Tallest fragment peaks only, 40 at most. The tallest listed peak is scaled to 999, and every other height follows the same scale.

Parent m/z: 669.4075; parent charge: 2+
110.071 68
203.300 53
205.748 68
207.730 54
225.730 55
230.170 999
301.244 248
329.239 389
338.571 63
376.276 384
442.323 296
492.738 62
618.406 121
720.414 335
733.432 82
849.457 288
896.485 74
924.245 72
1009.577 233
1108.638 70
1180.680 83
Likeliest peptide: (tmt)-VLYDEIK(tmt)
Estimated confidence: uncertain, 50%
Runners-up: (tmt)-VLYDELK(tmt) - uncertain, 50%
Mass alone cannot separate the I and L versions.
Fragment matches under the best match:
110.071 68 unknown
203.300 53 unknown
205.748 68 unknown
207.730 54 unknown
225.730 55 unknown
230.170 999 tag ion
301.244 248 a1+
329.239 389 b1+
338.571 63 unknown
376.276 384 y1+
442.323 296 b2+
492.738 62 unknown
618.406 121 y3+
720.414 335 b4+
733.432 82 y4+
849.457 288 b5+
896.485 74 y5+
924.245 72 unknown
1009.577 233 y6+
1108.638 70 unknown
1180.680 83 unknown

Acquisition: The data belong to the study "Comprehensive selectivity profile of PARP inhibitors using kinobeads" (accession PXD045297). The biological source of the sample is Homo sapiens. Sample conditions: material: lysate mix of HEK293, K-562, HepG2 cells and placenta; method: kinobeads pull-down, TMT labelled. Enzyme used for proteolysis: trypsin.